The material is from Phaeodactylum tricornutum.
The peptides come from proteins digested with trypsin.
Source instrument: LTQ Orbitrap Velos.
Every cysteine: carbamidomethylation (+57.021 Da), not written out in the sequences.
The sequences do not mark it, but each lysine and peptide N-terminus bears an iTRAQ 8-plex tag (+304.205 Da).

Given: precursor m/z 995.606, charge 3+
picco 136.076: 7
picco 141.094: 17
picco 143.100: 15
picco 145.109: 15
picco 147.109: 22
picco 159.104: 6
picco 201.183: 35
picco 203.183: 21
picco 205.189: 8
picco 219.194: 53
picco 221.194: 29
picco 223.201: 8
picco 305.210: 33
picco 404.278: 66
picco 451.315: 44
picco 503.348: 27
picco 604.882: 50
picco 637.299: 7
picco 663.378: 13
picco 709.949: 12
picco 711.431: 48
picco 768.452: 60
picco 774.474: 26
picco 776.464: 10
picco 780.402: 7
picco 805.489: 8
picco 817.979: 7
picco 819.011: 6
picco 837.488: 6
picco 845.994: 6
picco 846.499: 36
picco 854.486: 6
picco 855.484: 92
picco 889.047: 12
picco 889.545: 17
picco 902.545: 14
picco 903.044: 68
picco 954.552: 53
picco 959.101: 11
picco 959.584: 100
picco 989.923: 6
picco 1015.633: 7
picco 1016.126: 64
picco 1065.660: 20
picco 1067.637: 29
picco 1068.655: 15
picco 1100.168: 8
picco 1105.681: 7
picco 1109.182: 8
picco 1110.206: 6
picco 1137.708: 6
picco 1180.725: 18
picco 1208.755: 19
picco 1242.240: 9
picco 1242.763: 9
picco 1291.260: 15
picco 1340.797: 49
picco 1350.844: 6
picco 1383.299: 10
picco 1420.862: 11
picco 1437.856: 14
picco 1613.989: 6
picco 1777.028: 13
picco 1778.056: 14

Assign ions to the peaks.
451.315 y1 +K
711.431 y3 +PY
768.452 y4 +G
855.484 y5 +S
954.552 y6 +V
1067.637 y7 +L
1180.725 y8 +L
1437.856 y11 +SGL
1777.028 y14 +PLE
1291.260 y18^2+
404.278 b1 +V
503.348 b2 +V
663.378 b3 +C
776.464 b4 +L
1208.755 b5 +K
604.882 b5^2+
709.949 b7^2+ +PL
774.474 b8^2+ +E
817.979 b9^2+ +S
846.499 b10^2+ +G
903.044 b11^2+ +L
959.584 b12^2+ +L
1016.126 b13^2+ +L
1065.660 b14^2+ +V
1109.182 b15^2+ +S
1100.168 b15-H2O^2+
989.923 prec-NH3^3+
805.489 VCLK internal
136.076 imm. Y
305.210 whole tag

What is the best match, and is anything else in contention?
VVCLKPLESGLLLVSGPYK
Certainty: confident, 99%

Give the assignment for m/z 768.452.
The peak at m/z 768.452 comes from y4, that is, the last 4 residues (GPYK), charge 1+.

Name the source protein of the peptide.
60S ribosomal protein L6 (PTTT1_LOCUS46281, A0A8J9TCI9), residues 68 to 86.